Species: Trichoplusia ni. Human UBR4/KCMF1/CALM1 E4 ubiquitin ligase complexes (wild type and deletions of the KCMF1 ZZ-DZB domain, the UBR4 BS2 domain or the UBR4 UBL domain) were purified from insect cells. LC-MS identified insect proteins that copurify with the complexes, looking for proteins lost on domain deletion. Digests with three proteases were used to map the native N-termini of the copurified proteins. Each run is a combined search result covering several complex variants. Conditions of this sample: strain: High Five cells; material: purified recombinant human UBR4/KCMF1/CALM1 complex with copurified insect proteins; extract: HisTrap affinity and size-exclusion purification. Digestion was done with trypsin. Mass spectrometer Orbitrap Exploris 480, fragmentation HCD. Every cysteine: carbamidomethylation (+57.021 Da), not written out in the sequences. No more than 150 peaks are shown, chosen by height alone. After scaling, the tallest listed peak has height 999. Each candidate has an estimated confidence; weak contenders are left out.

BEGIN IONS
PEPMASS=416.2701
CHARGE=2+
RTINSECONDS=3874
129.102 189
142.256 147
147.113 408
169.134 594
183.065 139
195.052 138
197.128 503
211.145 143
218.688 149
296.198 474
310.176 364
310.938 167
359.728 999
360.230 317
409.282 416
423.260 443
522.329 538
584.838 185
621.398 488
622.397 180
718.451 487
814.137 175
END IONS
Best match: LPVVLYK (prob. 99%)
Calculated monoisotopic mass: 830.5266 Da; Precursor mass error: -1.1 ppm; Share of listed intensity explained: 86%; Cleavages seen: 6 of 6; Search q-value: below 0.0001; From protein: Targeting protein for Xklp2-like (LOC113491904, A0A7E5V9E8); Position in protein: 361-367; Taxon: Trichoplusia ni; Measured neutral mass: 830.526 Da; Order taken from the database: none
Peak labels: y1-H2O 129.102 | y1 147.113 | int PV-CO 169.134 | int PV 197.128 | b2 211.145 | int PVV 296.198 | y2 310.176 | y6 2+ 359.728 | y6 2+ isotope 360.230 | b4 409.282 | y3 423.260 | y4 522.329 | y5 621.398 | y5 isotope 622.397 | y6 718.451